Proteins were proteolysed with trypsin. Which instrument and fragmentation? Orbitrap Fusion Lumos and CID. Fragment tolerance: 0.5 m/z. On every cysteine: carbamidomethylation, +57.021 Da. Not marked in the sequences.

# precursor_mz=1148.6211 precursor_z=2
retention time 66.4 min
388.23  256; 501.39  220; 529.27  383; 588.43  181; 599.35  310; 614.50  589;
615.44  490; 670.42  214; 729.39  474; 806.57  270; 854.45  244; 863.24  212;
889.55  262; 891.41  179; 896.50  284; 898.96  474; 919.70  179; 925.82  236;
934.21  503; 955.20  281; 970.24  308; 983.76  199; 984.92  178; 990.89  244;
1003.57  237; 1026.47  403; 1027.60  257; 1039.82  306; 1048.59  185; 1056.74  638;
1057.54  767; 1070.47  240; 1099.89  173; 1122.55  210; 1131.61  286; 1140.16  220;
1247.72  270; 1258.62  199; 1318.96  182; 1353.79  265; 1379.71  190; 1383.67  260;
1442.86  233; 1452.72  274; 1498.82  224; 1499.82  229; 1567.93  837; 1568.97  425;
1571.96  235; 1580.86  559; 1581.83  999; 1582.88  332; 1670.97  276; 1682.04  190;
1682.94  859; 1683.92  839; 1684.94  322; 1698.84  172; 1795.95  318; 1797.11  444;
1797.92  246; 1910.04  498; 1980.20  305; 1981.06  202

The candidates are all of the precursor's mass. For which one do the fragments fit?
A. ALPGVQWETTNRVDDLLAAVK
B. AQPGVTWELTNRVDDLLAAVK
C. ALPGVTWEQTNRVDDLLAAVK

ALPGVTWEQTNRVDDLLAAVK, choice C. Counting the matched b and y ions gives 15 for A, 15 for B and 18 for C.

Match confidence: high
Peak identities:
y4	388.23
y5	501.39
y6	614.50
y7	729.39
b8	854.45
b17^2+	955.20
b18^2+	990.89
y19^2+	1056.74
y10	1099.89
b12	1353.79
y13	1442.86
b13	1452.72
b14	1567.93
b14 iso1	1568.97
y14	1571.96
b15	1682.94
b15 iso1	1683.92
b16	1795.95
b18	1980.20
b18 iso1	1981.06